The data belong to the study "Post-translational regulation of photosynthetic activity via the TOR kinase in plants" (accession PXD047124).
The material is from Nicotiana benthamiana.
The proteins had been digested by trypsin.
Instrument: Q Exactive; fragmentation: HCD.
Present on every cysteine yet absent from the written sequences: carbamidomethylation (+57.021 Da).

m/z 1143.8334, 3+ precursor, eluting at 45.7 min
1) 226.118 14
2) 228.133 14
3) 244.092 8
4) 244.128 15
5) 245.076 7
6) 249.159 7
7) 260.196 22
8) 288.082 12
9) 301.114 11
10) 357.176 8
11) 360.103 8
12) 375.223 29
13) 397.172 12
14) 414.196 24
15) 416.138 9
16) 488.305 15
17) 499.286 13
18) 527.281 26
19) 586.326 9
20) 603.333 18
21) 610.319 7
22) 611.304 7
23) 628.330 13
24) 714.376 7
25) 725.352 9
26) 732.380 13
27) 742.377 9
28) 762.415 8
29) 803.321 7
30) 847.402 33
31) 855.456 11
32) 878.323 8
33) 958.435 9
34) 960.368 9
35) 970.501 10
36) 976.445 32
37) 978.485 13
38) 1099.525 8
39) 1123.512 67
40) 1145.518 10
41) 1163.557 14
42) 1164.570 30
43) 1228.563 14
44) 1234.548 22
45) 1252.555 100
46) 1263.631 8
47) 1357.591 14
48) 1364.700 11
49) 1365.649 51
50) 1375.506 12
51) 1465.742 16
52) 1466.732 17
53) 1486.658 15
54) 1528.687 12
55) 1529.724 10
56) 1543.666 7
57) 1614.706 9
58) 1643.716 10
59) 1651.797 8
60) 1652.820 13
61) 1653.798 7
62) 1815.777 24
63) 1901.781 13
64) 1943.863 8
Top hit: LNEGITGGLDEEEEGAGDDYIEFEDEDIDKI
Confidence in the match: confident, 99%
Also possible: n/a
Theoretical neutral mass: 3428.4791 Da
Error: -0.2 ppm
Matched intensity: 73%
Protein match: Eukaryotic translation initiation factor 4C (LOC104236402, A0A1U7XQ36)
Precursor neutral mass: 3428.478 Da
Order not fixed by the main ion series: L1-N2, D10-E11, G17-D18, K30-I31
Labelled peaks: [(260.196, "y2+"), (375.223, "y3+"), (488.305, "y4+"), (603.333, "y5+"), (732.380, "y6+"), (847.402, "y7+"), (976.445, "y8+"), (1123.512, "y9+"), (1252.555, "y10+"), (1365.649, "y11+"), (1528.687, "y12+"), (1643.716, "y13+"), (1815.777, "y15+"), (228.133, "b2+"), (357.176, "b3+"), (414.196, "b4+"), (527.281, "b5+"), (628.330, "b6+"), (742.377, "b8+"), (855.456, "b9+"), (1099.525, "b11+"), (1228.563, "b12+"), (1486.658, "b14+"), (1543.666, "b15+"), (1614.706, "b16+"), (1901.781, "b19+"), (958.435, "y8-H2O+"), (1234.548, "y10-H2O+"), (397.172, "b4-NH3+"), (610.319, "b6-H2O+"), (611.304, "b6-NH3+"), (725.352, "b8-NH3+"), (499.286, "a5+"), (714.376, "a8+"), (244.092, "int. NE"), (244.128, "int. DK"), (245.076, "int. DE"), (288.082, "int. GDD"), (301.114, "int. NEG"), (360.103, "int. DED")]